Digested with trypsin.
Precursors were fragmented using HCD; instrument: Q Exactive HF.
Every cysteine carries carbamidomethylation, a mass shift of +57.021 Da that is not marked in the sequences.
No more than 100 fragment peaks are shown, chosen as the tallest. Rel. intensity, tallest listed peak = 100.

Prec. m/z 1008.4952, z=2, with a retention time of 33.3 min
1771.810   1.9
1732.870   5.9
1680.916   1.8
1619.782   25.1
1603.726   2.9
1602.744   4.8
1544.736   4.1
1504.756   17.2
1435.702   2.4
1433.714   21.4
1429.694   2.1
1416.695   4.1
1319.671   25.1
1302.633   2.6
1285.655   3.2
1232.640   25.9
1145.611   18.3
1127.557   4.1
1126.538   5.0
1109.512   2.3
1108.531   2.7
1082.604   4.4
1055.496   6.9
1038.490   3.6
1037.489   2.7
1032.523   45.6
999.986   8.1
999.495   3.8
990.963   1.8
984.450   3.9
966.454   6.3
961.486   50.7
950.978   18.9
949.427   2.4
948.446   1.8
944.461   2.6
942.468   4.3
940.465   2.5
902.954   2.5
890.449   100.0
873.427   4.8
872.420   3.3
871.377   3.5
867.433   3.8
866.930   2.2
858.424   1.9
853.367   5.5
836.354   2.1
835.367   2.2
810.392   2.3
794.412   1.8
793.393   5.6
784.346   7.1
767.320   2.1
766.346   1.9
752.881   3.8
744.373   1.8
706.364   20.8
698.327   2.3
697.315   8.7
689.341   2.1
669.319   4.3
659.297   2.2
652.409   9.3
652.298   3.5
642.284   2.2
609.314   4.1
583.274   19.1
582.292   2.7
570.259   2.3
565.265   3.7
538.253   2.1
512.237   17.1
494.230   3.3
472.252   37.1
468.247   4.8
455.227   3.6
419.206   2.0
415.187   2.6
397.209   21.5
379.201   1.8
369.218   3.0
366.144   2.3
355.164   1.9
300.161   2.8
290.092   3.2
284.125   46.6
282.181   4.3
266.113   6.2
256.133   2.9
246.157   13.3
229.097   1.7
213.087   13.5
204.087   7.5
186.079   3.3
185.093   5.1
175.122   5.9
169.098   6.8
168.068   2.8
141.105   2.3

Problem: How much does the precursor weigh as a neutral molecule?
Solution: Using (m/z − 1.00728) × 2, the mass is 2014.976 Da.

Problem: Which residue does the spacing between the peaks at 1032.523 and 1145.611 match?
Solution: The difference is 113.088, which corresponds to leucine or isoleucine (L/I), residue mass 113.084.

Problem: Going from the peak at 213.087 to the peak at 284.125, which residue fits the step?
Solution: The gap is 71.038, which matches alanine (A), residue mass 71.037.

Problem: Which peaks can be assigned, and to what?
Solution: 175.122 is y1 +R | 246.157 is y2 +A | 472.252 is y4 +PE | 609.314 is y5 +H | 706.364 is y6 +P | 793.393 is y7 +S | 890.449 is y8 +P | 961.486 is y9 +A | 1032.523 is y10 +A | 1145.611 is y11 +L | 1232.640 is y12 +S | 1319.671 is y13 +S | 1433.714 is y14 +N | 1504.756 is y15 +A | 752.881 is y15 2+ | 1619.782 is y16 +D | 810.392 is y16 2+ | 1732.870 is y17 +L | 866.930 is y17 2+ | 950.978 is y19 2+ +PA | 213.087 is b2 +DP | 284.125 is b3 +A | 397.209 is b4 +L | 512.237 is b5 +D | 583.274 is b6 +A | 697.315 is b7 +N | 784.346 is b8 +S | 871.377 is b9 +S | 1055.496 is b11 +LA | 1126.538 is b12 +A | 1544.736 is b16 | 455.227 is y4-NH3 | 689.341 is y6-NH3 | 873.427 is y8-NH3 | 944.461 is y9-NH3 | 1302.633 is y13-NH3 | 1416.695 is y14-NH3 | 744.373 is y15-NH3 2+ | 1602.744 is y16-NH3 | 858.424 is y17-NH3 2+ | 942.468 is y19-NH3 2+ | 266.113 is b3-H2O | 379.201 is b4-H2O | 494.230 is b5-H2O | 565.265 is b6-H2O | 766.346 is b8-H2O | 767.320 is b8-NH3 | 853.367 is b9-H2O | 966.454 is b10-H2O | 1037.489 is b11-H2O | 1108.531 is b12-H2O | 1109.512 is b12-NH3 | 185.093 is a2 | 256.133 is a3 | 669.319 is a7 | 999.495 is p-H2O 2+ | 999.986 is p-NH3 2+ | 169.098 is int. PA | 282.181 is int. PAL | 419.206 is int. PSPH | 468.247 is int. PALDA | 582.292 is int. PALDAN | 867.433 is y17 2+ isotope

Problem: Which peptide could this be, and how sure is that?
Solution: DPALDANSSLAAPSPHPEAR
Conf.: 99%